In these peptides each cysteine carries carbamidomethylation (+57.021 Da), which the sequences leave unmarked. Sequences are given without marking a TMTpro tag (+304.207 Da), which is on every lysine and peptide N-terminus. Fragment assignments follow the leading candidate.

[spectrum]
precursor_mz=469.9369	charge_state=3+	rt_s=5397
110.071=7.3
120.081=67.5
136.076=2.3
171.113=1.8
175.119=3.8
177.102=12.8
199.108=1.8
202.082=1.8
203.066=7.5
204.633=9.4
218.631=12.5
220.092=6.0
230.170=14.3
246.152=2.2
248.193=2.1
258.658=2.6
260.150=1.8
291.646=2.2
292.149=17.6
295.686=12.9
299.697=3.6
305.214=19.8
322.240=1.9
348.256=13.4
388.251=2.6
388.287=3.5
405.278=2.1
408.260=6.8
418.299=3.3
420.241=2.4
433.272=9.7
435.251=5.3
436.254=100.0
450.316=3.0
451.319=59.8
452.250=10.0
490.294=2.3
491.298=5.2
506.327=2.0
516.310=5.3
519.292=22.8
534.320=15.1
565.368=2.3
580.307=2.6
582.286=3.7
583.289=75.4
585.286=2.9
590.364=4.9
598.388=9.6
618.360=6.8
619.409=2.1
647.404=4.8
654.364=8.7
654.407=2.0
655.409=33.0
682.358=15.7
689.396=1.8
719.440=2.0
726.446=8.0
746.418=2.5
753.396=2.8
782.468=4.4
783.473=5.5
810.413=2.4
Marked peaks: 451.319 (y1 +K); 598.388 (y2 +F); 299.697 (y2²⁺); 655.409 (y3 +G); 726.446 (y4 +A); 436.254 (b1 +M); 583.289 (b2 +M[Oxidation]); 682.358 (b3 +V); 753.396 (b4 +A); 810.413 (b5 +G); 519.292 (b2-CH4SO); 618.360 (b3-CH4SO); 689.396 (b4-CH4SO); 746.418 (b5-CH4SO); 408.260 (a1); 654.364 (a3); 171.113 (internal VA); 120.081 (immonium F); 305.214 (cleaved tag)
Peptide: MM[Oxidation]VAGFK 0.95
Chemical formula: C51[13C]14H108N10[15N]4O15S2; Calculated monoisotopic mass: 1406.7911 Da; Precursor mass error: -1.6 ppm; Matched intensity: 65%; Protein match: Heterogeneous nuclear ribonucleoprotein U (HNRNPU, Q00839); Residues: 537-543; Measured neutral mass: 1406.789 Da; Order not fixed by the main ion series: none

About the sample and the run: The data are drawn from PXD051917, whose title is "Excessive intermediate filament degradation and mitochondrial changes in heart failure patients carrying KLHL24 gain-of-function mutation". Species: Homo sapiens. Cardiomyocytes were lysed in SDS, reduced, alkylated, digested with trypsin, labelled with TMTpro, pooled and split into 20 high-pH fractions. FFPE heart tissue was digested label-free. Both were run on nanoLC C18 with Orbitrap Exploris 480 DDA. The enzyme used for digestion was trypsin. Instrument: Orbitrap Exploris 480 (fragmentation by HCD).